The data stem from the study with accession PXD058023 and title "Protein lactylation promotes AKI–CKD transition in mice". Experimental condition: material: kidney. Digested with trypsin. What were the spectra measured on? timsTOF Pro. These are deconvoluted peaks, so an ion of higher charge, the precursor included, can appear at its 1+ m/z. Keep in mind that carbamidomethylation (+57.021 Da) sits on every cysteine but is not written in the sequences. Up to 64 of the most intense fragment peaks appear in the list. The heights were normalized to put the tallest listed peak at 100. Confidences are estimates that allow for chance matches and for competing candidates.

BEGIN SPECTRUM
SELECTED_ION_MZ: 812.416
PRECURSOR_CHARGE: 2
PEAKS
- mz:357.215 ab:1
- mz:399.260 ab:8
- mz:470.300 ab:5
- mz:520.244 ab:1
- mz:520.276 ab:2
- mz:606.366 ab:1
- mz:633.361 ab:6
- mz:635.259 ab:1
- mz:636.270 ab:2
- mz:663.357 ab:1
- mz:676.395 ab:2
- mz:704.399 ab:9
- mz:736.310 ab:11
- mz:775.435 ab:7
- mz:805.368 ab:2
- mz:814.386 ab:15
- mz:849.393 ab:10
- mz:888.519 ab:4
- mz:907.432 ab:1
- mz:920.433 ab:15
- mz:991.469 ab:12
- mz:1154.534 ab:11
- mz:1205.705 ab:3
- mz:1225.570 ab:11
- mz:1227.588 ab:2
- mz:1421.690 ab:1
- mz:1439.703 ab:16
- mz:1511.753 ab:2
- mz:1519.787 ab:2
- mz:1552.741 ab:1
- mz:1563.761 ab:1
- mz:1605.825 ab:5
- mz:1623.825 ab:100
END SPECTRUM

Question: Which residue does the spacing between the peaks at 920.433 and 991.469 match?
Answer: Measured gap 71.036 versus residue mass 71.037: a match to alanine (A).

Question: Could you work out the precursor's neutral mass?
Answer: It is 1622.817 Da, since (m/z − 1.00728) × 2 gives that value.

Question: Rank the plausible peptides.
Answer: IAK[hydroxyisobutyryl]AYAALTDEESR
ID confidence: 90%

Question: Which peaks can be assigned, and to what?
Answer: 357.22 -> int AK[hydroxyisobutyryl]A, 399.26 -> b3+, 470.30 -> b4+, 520.28 -> int AK[hydroxyisobutyryl]AY, 633.36 -> b5+, 635.26 -> y5+, 704.40 -> b6+, 736.31 -> y6+, 775.44 -> b7+, 849.39 -> y7+, 888.52 -> b8+, 920.43 -> y8+, 991.47 -> y9+, 1154.53 -> y10+, 1225.57 -> y11+, 1421.69 -> y12-H2O+, 1439.70 -> y12+, 1623.83 -> precursor+

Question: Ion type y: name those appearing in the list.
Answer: y5, y6, y7, y8, y9, y10, y11 and y12.